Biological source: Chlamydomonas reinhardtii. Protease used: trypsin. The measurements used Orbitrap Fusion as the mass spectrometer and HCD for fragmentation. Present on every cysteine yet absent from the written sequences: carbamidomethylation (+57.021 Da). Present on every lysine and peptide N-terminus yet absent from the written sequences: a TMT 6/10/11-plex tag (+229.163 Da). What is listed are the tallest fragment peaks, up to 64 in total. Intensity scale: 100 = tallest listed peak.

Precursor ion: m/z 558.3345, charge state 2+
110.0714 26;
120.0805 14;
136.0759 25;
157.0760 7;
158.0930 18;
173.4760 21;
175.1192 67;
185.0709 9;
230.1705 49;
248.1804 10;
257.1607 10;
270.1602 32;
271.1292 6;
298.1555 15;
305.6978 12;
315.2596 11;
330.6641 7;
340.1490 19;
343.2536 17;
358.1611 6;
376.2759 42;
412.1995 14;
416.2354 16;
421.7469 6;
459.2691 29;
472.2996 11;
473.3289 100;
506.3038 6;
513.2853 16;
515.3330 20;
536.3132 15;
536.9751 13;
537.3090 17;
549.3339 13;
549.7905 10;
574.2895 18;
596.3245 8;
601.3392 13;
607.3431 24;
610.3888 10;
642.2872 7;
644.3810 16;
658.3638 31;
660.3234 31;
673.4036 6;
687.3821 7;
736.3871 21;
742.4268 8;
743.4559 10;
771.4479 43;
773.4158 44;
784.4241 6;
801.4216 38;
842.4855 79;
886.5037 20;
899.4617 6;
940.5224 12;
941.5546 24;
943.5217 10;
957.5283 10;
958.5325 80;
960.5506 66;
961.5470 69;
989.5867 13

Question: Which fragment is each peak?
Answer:
842.4855 → b6
175.1192 → y1
230.1705 → tag ion
773.4158 → y7
771.4479 → b5
658.3638 → b4
941.5546 → b7
515.3330 → y5
158.0930 → y1-NH3
343.2536 → b1
644.3810 → y6
549.3339 → precursor-H2O 2+
601.3392 → b3
472.2996 → b2
315.2596 → a1
743.4559 → a5
257.1607 → y2-NH3

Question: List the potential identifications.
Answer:
#1 LEEGLAVR (prob. 99%)

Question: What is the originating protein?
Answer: Peptidase M20 dimerisation domain-containing protein (CHLRE_13g607000v5, A0A2K3D1J2), residues 340 to 347.

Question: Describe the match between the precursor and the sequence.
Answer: Calculation gives m/z 558.3347, hence an error of -0.4 ppm.

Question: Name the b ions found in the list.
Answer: b1, b2, b3, b4, b5, b6 and b7.

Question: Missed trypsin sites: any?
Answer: Missed cleavages: none.